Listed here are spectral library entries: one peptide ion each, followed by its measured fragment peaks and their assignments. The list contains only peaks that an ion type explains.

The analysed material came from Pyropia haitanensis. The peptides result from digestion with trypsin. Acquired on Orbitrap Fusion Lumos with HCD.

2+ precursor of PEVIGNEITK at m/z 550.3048
```text
* pico m/z 129.1032, int. 56 (y1-H2O)
* pico m/z 147.1129, int. 91 (y1)
* pico m/z 199.1076, int. 524 (a2)
* pico m/z 227.1028, int. 1000 (b2)
* pico m/z 248.1613, int. 221 (y2)
* pico m/z 301.1135, int. 70 (int. GNE)
* pico m/z 326.1723, int. 472 (b3)
* pico m/z 414.2030, int. 175 (int. IGNE)
* pico m/z 439.2604, int. 73 (b4)
* pico m/z 661.3552, int. 650 (y6)
* pico m/z 739.3685, int. 85 (b7)
* pico m/z 774.4406, int. 599 (y7)
* pico m/z 873.5081, int. 662 (y8)
* pico m/z 1002.5587, int. 333 (y9)
```
Match confidence: confident, 99%

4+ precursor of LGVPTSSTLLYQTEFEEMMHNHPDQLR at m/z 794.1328
```text
* pico m/z 171.1121, int. 431 (b2)
* pico m/z 175.1173, int. 245 (y1)
* pico m/z 270.1808, int. 194 (b3)
* pico m/z 416.2655, int. 373 (y3)
* pico m/z 587.3068, int. 436 (int. PTSSTL)
* pico m/z 628.3433, int. 1000 (y5)
* pico m/z 704.3226, int. 182 (y11^2)
* pico m/z 704.8218, int. 255 (y11^2+i)
* pico m/z 765.4001, int. 525 (y6)
* pico m/z 768.8505, int. 372 (y12^2)
* pico m/z 842.3803, int. 690 (y13^2)
* pico m/z 842.8811, int. 785 (y13^2+i)
* pico m/z 879.4445, int. 521 (y7)
* pico m/z 948.9083, int. 185 (y15-NH3^2)
* pico m/z 957.4268, int. 950 (y15^2)
* pico m/z 1012.4550, int. 219 (y16-H2O^2)
* pico m/z 1016.4980, int. 510 (y8)
* pico m/z 1021.4495, int. 311 (y16^2)
* pico m/z 1102.9883, int. 501 (y17^2)
* pico m/z 1103.4871, int. 765 (y17^2+i)
* pico m/z 1147.5369, int. 266 (y9)
* pico m/z 1159.5103, int. 265 (y18^2)
* pico m/z 1216.0438, int. 188 (y19^2)
* pico m/z 1278.5880, int. 211 (y10)
```
Match confidence: confident, 99%

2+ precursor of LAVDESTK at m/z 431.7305
```text
* pico m/z 129.1016, int. 149 (y1-H2O)
* pico m/z 130.0855, int. 50 (y1-NH3)
* pico m/z 147.1122, int. 271 (y1)
* pico m/z 157.1329, int. 767 (a2)
* pico m/z 185.1277, int. 514 (b2)
* pico m/z 230.1454, int. 75 (y2-H2O)
* pico m/z 248.1589, int. 255 (y2)
* pico m/z 335.1944, int. 410 (y3)
* pico m/z 446.2275, int. 132 (y4-H2O)
* pico m/z 464.2356, int. 456 (y4)
* pico m/z 579.2625, int. 651 (y5)
* pico m/z 678.3361, int. 1000 (y6)
* pico m/z 731.3454, int. 90 (y7-H2O)
* pico m/z 749.3690, int. 993 (y7)
```
Match confidence: confident, 99%